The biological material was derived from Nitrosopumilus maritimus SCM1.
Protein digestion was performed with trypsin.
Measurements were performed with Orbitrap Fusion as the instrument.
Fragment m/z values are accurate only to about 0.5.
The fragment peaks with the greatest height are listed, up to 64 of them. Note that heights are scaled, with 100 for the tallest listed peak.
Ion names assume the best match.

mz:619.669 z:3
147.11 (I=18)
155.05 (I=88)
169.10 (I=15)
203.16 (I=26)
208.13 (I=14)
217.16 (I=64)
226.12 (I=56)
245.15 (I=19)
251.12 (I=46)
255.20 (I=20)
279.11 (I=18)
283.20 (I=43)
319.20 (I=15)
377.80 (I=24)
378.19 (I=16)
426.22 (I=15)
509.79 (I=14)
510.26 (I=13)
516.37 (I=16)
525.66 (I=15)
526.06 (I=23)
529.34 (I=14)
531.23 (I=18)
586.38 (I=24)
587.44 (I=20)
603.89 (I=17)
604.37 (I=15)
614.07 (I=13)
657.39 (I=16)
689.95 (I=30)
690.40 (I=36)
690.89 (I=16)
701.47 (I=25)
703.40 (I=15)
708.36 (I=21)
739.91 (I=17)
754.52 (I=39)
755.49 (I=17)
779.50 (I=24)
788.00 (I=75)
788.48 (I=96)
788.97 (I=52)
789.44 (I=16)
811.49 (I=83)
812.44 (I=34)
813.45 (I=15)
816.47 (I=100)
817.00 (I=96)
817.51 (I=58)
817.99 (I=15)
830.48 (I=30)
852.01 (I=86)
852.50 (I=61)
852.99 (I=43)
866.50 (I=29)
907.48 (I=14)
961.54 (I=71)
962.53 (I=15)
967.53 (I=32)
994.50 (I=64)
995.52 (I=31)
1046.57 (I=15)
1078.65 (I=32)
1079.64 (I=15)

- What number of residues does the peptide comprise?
  Length: 21 residues.

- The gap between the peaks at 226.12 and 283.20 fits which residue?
  Difference 57.08, in line with glycine (G) (residue mass 57.02).

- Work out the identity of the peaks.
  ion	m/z
y1 +K	147.11
y3 +GD	319.20
y5 +PL	529.34
y6 +G	586.38
y7 +A	657.39
y8 +P	754.52
y8(2+)	377.80
y9 +G	811.49
y12 +GPI	1078.65
y13(2+) +K	603.89
y15(2+) +GD	689.95
y17(2+) +PV	788.00
y18(2+) +G	816.47
y19(2+) +A	852.01
b2 +GP	155.05
b3 +A	226.12
b4 +G	283.20
b12	1046.57
y2-NH3	245.15
b3-H2O	208.13
a4	255.20
y8 13C	755.49
y9 13C	812.44
y12 13C	1079.64

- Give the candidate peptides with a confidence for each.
  #1 GPAGPVGDKGPIGPAGPLGDK, probability 0.99

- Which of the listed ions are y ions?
  y1, y3, y5, y6, y7, y8, y9, y12, y13, y15, y17, y18 and y19.

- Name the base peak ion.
  Ion y18(2+) is the peak at m/z 816.47: the last 18 residues (GPVGDKGPIGPAGPLGDK), charge 2+.